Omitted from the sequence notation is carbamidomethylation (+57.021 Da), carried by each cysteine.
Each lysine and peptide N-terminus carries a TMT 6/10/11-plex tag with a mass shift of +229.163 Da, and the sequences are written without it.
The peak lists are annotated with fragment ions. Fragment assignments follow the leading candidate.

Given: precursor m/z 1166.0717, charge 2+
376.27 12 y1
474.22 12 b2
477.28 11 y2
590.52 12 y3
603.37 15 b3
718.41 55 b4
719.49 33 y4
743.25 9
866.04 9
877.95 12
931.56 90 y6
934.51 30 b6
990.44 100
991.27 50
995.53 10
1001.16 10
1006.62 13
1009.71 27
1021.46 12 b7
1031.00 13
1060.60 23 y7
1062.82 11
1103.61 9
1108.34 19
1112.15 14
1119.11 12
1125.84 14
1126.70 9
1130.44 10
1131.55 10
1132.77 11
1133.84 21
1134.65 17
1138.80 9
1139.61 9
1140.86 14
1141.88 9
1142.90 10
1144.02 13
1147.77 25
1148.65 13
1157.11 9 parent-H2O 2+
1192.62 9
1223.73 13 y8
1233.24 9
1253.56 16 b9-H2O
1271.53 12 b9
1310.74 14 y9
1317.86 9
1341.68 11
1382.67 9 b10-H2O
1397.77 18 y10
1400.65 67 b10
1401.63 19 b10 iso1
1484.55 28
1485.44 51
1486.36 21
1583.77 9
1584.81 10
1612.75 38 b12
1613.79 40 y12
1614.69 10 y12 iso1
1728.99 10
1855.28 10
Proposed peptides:
  MLEDSESSYEPDELTK, probability 99%
Modified residues: only the fixed ones
Calculated monoisotopic mass: 2330.1241 Da
Precursor error: +2.0 ppm
Intensity explained: 45%
Cleavages seen: 12 of 15
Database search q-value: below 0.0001
Protein: Neogenin (NEO1, Q92859)
Location: 1428-1443
Protein's organism: Homo sapiens
Order taken from the database: M1-L2, S5-E6, P11-D12

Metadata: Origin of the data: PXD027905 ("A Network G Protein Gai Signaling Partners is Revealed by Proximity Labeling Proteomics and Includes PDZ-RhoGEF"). The specimen is from Homo sapiens. The protease here was trypsin. The measurements used Orbitrap Fusion as the mass spectrometer and CID for fragmentation. Fragment m/z values are accurate only to about 0.5.